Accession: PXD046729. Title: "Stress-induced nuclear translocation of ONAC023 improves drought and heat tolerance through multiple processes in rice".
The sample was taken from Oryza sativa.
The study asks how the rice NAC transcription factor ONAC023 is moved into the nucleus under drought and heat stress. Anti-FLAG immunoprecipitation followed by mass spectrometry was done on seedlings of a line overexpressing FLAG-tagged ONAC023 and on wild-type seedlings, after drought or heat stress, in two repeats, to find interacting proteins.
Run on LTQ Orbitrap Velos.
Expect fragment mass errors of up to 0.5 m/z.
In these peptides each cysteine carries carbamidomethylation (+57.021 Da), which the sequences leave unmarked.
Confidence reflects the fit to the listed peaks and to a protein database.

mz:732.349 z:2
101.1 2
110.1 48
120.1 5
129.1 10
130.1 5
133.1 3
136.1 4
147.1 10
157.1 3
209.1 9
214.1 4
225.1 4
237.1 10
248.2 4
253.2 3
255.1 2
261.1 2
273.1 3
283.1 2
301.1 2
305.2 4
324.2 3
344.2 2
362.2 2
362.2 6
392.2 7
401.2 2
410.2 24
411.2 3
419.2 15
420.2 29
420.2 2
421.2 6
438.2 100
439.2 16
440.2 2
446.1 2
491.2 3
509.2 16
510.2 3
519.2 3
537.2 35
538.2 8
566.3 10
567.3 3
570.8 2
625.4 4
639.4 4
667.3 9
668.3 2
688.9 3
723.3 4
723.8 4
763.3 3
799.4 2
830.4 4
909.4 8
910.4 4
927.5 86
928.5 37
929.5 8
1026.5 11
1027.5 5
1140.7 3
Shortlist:
* RS(ph)GGVYEVEFLK [very strong, 99%]
Modified residues: phosphorylation on S2
Neutral mass: 1462.683 Da
Stretches of unproven order: R1-S2, Y6-L11
Identified fragments:
mz,ion
120.1,immonium F
129.1,a1 or y1-H2O
136.1,immonium Y
147.1,y1
283.1,b3-H3PO4
324.2,b2
410.2,a4
420.2,b4-H2O
438.2,b4
509.2,a5
519.2,b5-H2O
537.2,b5
538.2,b5 isotope
723.3,precursor-H2O++
830.4,b8-H3PO4
909.4,y7-H2O
927.5,y7
1026.5,y8
1027.5,y8 isotope
1140.7,y10